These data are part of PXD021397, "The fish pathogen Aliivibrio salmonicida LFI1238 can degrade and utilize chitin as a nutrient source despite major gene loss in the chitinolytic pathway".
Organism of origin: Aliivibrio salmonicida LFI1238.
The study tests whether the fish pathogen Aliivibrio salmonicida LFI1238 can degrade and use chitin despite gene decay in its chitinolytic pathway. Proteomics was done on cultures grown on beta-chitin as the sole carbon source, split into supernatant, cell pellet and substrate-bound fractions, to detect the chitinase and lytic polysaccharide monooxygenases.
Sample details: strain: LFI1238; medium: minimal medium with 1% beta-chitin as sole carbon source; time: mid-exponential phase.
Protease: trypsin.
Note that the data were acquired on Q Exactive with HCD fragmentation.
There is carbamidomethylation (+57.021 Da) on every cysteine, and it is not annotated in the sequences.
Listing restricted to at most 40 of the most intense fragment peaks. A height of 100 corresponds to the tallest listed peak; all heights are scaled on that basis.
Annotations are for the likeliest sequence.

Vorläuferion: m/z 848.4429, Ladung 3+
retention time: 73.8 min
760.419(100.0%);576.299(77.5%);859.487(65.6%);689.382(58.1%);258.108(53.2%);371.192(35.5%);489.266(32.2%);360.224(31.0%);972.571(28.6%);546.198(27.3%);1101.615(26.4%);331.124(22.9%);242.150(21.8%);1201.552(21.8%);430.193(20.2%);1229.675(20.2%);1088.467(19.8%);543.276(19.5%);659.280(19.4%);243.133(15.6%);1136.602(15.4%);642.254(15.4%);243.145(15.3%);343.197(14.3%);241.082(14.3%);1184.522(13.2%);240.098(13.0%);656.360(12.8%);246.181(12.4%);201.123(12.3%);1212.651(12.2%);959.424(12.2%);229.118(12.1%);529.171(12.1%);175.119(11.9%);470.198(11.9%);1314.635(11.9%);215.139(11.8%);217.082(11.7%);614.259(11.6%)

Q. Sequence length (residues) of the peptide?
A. It contains 23 residues.

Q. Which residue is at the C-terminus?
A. Lysine [K].

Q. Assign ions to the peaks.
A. y7 at 760.419, y5 at 576.299, y8 at 859.487, y6 at 689.382, QE internal at 258.108, IQE internal at 371.192, y4 at 489.266, y3 at 360.224, y9 at 972.571, b5 at 546.198, y10 at 1101.615, SEN internal at 331.124, IQ internal at 242.150, b11 at 1201.552, SNVE internal at 430.193, y11 at 1229.675, b10 at 1088.467, b6 at 659.280, EL internal at 243.133, b6-NH3 at 642.254, y3-NH3 at 343.197, b11-NH3 at 1184.522, QE-H2O internal at 240.098, y2 at 246.181, IS internal at 201.123, y11-NH3 at 1212.651, b9 at 959.424, VE internal at 229.118, b5-NH3 at 529.171, b12 at 1314.635, EL-CO internal at 215.139, SE internal at 217.082

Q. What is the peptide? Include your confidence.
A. ANDNMISNVELIQELVALSENVK
Confidence in the match: high, 99%

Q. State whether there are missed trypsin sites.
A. Missed cleavages: none.

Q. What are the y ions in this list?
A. y2, y3, y4, y5, y6, y7, y8, y9, y10 and y11.

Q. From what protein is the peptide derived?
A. Methyl-accepting chemotaxis protein (VSAL_I1636, B6EMD7), residues 447 to 469.